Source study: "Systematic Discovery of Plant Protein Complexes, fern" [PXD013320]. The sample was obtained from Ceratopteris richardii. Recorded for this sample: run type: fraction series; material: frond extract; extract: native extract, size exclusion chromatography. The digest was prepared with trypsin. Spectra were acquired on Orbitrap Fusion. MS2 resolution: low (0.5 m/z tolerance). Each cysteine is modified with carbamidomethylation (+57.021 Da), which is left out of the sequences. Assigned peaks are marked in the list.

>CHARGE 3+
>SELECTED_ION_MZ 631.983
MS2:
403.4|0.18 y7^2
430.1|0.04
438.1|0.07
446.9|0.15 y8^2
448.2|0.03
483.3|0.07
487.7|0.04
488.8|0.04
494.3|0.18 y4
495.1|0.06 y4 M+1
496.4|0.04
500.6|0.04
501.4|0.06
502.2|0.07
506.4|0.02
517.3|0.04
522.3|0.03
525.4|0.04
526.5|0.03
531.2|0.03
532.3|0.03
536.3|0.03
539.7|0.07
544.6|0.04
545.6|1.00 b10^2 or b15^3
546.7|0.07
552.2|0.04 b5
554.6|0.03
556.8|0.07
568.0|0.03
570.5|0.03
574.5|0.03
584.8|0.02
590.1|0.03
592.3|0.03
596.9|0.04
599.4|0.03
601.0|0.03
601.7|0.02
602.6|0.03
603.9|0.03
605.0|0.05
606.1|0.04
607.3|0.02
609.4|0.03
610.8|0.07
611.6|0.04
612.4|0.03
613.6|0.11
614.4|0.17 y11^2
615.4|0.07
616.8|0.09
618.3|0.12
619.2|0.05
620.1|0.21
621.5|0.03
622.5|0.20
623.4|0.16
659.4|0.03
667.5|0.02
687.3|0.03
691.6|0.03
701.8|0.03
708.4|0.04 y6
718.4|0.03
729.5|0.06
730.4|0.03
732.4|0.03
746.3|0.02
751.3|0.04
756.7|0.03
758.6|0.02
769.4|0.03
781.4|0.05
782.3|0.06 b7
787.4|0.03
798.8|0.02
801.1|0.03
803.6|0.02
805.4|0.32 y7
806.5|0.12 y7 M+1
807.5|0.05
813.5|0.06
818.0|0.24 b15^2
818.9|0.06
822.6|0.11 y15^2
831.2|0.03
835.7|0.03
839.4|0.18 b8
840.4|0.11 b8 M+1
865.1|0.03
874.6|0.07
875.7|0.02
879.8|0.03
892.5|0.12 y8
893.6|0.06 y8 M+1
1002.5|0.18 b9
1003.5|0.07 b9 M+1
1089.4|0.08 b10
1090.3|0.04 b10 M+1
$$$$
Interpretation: HLSDVDDGYSPTLPHLK
Certainty: very strong
Modifications: none; Matched intensity: 49%; Bonds covered: 10 of 16; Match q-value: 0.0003; Organism: Ceratopteris richardii; Observed mass: 1892.927 Da